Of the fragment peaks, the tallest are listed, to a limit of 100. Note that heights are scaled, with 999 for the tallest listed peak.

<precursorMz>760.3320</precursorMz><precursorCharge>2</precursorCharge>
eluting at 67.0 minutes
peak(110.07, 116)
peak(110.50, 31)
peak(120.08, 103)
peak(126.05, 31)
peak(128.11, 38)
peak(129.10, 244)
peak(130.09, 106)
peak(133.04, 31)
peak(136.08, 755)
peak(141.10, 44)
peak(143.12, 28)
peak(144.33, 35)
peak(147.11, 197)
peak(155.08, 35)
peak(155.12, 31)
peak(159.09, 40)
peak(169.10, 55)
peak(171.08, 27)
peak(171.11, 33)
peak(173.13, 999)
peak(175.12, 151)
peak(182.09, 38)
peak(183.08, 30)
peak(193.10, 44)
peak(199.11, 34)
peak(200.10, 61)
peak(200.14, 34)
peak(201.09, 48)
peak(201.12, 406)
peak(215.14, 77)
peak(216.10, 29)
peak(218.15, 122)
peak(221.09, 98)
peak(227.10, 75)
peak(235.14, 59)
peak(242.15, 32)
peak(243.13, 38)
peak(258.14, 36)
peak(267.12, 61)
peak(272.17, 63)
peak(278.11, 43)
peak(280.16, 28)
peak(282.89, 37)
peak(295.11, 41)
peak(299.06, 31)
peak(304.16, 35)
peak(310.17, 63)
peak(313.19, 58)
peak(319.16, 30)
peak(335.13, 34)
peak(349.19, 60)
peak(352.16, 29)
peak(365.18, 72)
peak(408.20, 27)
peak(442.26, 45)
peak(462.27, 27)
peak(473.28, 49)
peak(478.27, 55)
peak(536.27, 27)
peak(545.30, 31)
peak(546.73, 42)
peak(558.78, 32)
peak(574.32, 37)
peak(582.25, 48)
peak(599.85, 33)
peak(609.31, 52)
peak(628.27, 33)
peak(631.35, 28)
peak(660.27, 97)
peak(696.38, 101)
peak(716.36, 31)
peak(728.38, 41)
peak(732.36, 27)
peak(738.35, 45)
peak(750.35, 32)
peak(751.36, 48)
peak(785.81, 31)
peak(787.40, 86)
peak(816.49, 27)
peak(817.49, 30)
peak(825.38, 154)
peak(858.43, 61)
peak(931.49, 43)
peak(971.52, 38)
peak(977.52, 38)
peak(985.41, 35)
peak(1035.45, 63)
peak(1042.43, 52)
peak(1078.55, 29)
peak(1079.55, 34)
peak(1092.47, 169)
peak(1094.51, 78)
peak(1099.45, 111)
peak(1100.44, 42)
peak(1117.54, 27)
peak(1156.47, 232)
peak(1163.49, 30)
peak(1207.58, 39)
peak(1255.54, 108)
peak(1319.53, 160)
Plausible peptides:
* TVYGGGC(cam)SEM(ox)LMAK - 60%
* TVYGGGC(cam)SEMLM(ox)AK - 40%
Source protein: T-complex protein 1 subunit beta (CCT2, A0A671W8P1)
Protein positions: 406-419
Peak labels (top candidate):
y1	147.11
y2	218.15
y3	349.19
y4	462.27
y5	609.31
y6	738.35
y7	825.38
y8	985.41
y9	1042.43
y10	1099.45
y11	1156.47
y12	1319.53
y12²⁺	660.27
b2	201.12
y1-H2O	129.10
y1-NH3	130.09
y2-H2O	200.14
y10-CH4SO	1035.45
y11-CH4SO	1092.47
y12-CH4SO	1255.54
y12-CH4SO²⁺	628.27
a2	173.13
internal YG-CO	193.10
internal YG	221.09
internal YGG	278.11
internal YGGG	335.13
imm. C(cam)	133.04
imm. Y	136.08
Likely co-fragmented peptide: ADRDESSPYAAM(ox)LAAQDVAQR (3+, m/z 761.02): y1 175.12, y4 473.28, y6 716.36, y7 787.40, y8 858.43, y9 971.52, b11 1163.49

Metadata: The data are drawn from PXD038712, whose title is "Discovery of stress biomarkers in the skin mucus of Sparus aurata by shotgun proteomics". Species: Sparus aurata. Sample conditions: material: skin mucus; treatment: hypoxia. Digestion: trypsin. Measurements were performed with Q Exactive as the instrument.